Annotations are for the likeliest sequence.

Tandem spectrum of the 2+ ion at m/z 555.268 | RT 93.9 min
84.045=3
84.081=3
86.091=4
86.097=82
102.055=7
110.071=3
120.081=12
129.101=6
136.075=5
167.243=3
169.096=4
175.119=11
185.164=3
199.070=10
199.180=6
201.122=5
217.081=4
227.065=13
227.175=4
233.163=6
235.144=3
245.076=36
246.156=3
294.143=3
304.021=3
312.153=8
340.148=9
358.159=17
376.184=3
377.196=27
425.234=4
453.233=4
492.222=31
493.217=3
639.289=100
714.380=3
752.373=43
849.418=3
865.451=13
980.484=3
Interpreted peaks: 84.045 [immonium E-H2O]; 86.097 [immonium L/I]; 102.055 [a1]; 120.081 [immonium F]; 175.119 [y1]; 199.180 [internal LL-CO]; 217.081 [a2]; 227.065 [b2-H2O]; 227.175 [internal LL]; 245.076 [b2]; 246.156 [y2]; 340.148 [b3-H2O]; 358.159 [b3]; 376.184 [internal LFD]; 377.196 [y3]; 453.233 [b4-H2O]; 492.222 [y4]; 639.289 [y5]; 752.373 [y6]; 865.451 [y7]; 980.484 [y8]
Candidates: {"EDLLFDMAR": "almost certain"}
Modified residues: none | Monoisotopic mass: 1108.5223 Da | Explained intensity: 84% | Backbone bonds with an ion: 8 of 8 | From protein: Adenylyl-sulfate reductase subunit alpha (aprA, A0A9E4N5I0) | Neutral mass: 1108.521 Da | Stretches of unproven order: none

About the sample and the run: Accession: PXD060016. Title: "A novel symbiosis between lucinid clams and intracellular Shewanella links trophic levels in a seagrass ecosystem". Conditions of this sample: organism: Loripes orbiculatus with symbionts (Candidatus Thiodiazotropha taylori, Shewanella sp.); material: gill tissue; setting: intertidal seagrass sediment. Protease used: trypsin. Recorded with HCD fragmentation (instrument: Q Exactive HF).